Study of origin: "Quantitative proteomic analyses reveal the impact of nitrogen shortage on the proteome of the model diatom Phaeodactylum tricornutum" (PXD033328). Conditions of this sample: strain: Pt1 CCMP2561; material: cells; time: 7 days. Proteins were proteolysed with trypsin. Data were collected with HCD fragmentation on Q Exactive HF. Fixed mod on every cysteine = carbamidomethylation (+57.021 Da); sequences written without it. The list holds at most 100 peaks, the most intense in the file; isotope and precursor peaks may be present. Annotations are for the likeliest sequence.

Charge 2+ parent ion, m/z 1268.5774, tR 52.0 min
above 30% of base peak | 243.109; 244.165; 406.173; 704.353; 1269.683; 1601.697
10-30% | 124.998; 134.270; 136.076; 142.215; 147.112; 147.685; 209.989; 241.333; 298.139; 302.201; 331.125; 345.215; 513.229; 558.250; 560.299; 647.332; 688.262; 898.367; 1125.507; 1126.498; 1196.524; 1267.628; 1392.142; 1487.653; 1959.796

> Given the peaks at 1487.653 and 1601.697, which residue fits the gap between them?
The observed gap, 114.044, agrees with the residue mass of asparagine (N), 114.043.

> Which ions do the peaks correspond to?
| m/z | ion |
|---|---|
| 147.112 | y1 |
| 244.165 | y2 |
| 345.215 | y3 |
| 560.299 | y6 |
| 647.332 | y7 |
| 704.353 | y8 |
| 1125.507 | y11 |
| 1196.524 | y12 |
| 1487.653 | y14 |
| 1601.697 | y15 |
| 558.250 | b5 |
| 298.139 | b3-H2O |
| 1959.796 | b17-NH3 |
| 243.109 | NQ internal |
| 331.125 | SEN internal |
| 136.076 | Imm-Y |

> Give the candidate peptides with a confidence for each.
1) VSENQYTINYQAYEEGSSAGTPK | 0.99

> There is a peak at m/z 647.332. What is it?
m/z 647.332 is assigned as y7, that is, the last 7 residues (SSAGTPK), charge 1+.

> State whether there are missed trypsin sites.
None were missed.

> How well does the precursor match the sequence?
The m/z calculates to 1268.5773, so the error is 0.0 ppm.